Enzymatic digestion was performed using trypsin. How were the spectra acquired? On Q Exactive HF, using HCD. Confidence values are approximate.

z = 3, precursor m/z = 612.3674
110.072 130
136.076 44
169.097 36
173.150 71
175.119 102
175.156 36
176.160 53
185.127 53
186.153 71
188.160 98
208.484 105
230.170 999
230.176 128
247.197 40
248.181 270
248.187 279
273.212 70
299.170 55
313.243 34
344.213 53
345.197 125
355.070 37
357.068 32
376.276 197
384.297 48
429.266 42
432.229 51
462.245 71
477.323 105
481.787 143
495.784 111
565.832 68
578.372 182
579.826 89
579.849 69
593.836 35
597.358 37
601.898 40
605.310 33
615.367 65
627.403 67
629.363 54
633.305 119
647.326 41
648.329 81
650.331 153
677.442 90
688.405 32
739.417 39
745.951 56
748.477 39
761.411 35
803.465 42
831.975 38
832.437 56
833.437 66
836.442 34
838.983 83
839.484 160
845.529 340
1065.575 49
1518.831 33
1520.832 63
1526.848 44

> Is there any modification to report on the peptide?
Yes. To be listed: a TMT 6/10/11-plex tag on the N-terminus, deamidation on N1, a TMT 6/10/11-plex tag on K5 and a TMT 6/10/11-plex tag on K11.

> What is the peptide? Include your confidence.
(tmt)-N(deam)SSNK(tmt)PAVTTK(tmt)
Confidence: 0.99

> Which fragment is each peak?
- 230.170: tag ion
- 845.529: y6
- 376.276: y1
- 578.372: y3
- 345.197: b1
- 633.305: b4
- 495.784: b5^2
- 477.323: y2
- 677.442: y4
- 579.826: b7^2
- 745.951: y10^2
- 629.363: b8^2
- 432.229: b2
- 601.898: y7^2
- 748.477: y5
- 605.310: a4

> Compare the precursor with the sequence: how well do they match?
That is an error of +1.9 ppm, since the calculated m/z is 612.3662.

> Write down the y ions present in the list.
y1, y2, y3, y4, y5, y6, y7 and y10.

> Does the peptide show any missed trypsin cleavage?
Missed sites: 0.

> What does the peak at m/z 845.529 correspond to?
Ion: y6. m/z: 845.529. Corresponds to the last 6 residues (PAVTTK), charge 1+.